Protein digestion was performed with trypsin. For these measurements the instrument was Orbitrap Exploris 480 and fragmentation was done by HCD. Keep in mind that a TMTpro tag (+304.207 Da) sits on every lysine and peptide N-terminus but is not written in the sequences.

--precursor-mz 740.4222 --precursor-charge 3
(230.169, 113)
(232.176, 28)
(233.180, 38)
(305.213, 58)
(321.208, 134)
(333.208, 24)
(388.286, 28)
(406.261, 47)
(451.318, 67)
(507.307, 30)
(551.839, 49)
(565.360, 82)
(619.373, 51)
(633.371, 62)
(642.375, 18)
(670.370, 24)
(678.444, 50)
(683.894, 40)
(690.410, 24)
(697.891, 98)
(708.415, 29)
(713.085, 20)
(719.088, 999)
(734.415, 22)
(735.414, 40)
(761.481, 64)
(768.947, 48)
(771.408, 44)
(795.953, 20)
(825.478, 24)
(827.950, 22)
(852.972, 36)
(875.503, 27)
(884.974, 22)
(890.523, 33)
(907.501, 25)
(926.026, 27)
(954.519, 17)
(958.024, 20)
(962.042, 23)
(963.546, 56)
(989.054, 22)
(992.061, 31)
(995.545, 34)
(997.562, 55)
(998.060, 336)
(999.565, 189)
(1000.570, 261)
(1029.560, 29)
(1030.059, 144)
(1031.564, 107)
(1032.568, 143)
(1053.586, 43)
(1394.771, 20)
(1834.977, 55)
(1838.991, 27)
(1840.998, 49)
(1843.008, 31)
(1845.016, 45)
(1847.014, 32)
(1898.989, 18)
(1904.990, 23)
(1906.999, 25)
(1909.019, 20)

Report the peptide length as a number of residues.
10 residues.

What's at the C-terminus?
Lysine, K.

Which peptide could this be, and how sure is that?
TTYKYEM(ox)INK
Match confidence: confident

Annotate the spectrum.
prec-CH4SO+++ at 719.088, b6++ at 697.891, y2 at 565.360, y1 at 451.318, y4-CH4SO at 761.481, b5++ at 633.371, whole tag at 305.213, y3 at 678.444, b4++ at 551.839, b1 at 406.261, b7++ at 771.408, y6-CH4SO at 1053.586, y5-CH4SO at 890.523, b2 at 507.307, y9-CH4SO++ at 875.503, y9++ at 907.501, y4 at 825.478, b3 at 670.370, b9++ at 884.974, b8++ at 827.950, prec-H2O+++ at 734.415, b6 at 1394.771, a3 at 642.375, y5 at 954.519

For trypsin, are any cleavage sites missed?
Missed sites: 1, after K4.

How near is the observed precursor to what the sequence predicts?
The calculated m/z equals 740.4236; accordingly, the error equals -1.9 ppm.

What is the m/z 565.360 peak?
m/z 565.360: y2, the last 2 residues (NK), charge 1+.

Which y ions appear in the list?
y1, y2, y3, y4, y5 and y9.